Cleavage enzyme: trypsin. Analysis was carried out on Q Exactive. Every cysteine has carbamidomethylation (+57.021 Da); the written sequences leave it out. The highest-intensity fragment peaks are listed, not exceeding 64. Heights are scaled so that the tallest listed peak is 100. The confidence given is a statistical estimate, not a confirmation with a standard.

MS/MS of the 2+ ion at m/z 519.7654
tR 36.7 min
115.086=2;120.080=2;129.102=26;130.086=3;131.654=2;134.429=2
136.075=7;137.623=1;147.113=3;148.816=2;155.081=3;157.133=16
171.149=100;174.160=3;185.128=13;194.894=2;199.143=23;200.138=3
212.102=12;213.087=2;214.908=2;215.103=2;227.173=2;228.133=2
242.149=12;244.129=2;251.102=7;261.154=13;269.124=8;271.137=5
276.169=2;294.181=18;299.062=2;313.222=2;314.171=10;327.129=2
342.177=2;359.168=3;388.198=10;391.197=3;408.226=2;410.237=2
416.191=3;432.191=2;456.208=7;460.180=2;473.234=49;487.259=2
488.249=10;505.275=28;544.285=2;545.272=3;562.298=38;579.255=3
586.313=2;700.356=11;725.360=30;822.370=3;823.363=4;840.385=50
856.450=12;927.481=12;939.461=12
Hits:
  VVDYGPNFK, very strong
Monoisotopic mass: 1037.5182 Da | Intensity explained: 66% | Cleavages seen: 8 of 8 | Measured neutral mass: 1037.516 Da
Fragment annotation:
- y1, 147.113
- y2, 294.181
- y3, 408.226
- y4, 505.275
- y5, 562.298
- y6, 725.360
- y7, 840.385
- y8, 939.461
- b2, 199.143
- b3, 314.171
- y1-H2O, 129.102
- y1-NH3, 130.086
- y2-H2O, 276.169
- y3-NH3, 391.197
- y4-NH3, 488.249
- y5-NH3, 545.272
- y7-H2O, 822.370
- y7-NH3, 823.363
- a2, 171.149
- internal-GP, 155.081
- internal-PN, 212.102
- internal-VD, 215.103
- internal-GPN, 269.124
- internal-PNF, 359.168
- internal-GPNF, 416.191
- imm F, 120.080
- imm Y, 136.075